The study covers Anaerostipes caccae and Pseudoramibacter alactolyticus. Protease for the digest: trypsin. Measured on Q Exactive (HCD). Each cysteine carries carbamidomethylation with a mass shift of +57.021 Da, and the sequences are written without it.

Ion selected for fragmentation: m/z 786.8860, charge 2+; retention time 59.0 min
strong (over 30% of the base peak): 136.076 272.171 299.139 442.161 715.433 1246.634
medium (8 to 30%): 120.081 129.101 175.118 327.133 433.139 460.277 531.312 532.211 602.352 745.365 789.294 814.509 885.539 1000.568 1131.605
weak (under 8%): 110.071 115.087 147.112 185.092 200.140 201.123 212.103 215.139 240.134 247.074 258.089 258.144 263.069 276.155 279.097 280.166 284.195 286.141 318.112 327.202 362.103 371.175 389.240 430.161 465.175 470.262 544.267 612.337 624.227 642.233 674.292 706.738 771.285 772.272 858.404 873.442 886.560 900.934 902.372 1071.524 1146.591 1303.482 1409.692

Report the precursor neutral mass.
1571.757 Da, calculated as (m/z − 1.00728) × 2.

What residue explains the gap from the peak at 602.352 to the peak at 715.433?
The match is leucine or isoleucine (L/I): gap 113.081, residue mass 113.084.

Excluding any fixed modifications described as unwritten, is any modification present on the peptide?
No, none.

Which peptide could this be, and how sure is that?
YYDMDAVIAAALEK
Chance of being right: 0.99

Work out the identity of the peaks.
mz,ion
129.101,y1-H2O
136.076,immonium Y
147.112,y1
247.074,internal-DM
258.144,y2-H2O
276.155,y2
279.097,internal-YD
284.195,internal-AVI
286.141,internal-DAV
299.139,a2
318.112,internal-MDA
327.133,b2
327.202,internal-IAAA
362.103,internal-DMD
389.240,y3
433.139,internal-DMDA
442.161,b3
460.277,y4
531.312,y5
602.352,y6
715.433,y7
814.509,y8
885.539,y9
1000.568,y10
1131.605,y11
1246.634,y12
1409.692,y13

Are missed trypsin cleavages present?
No, none.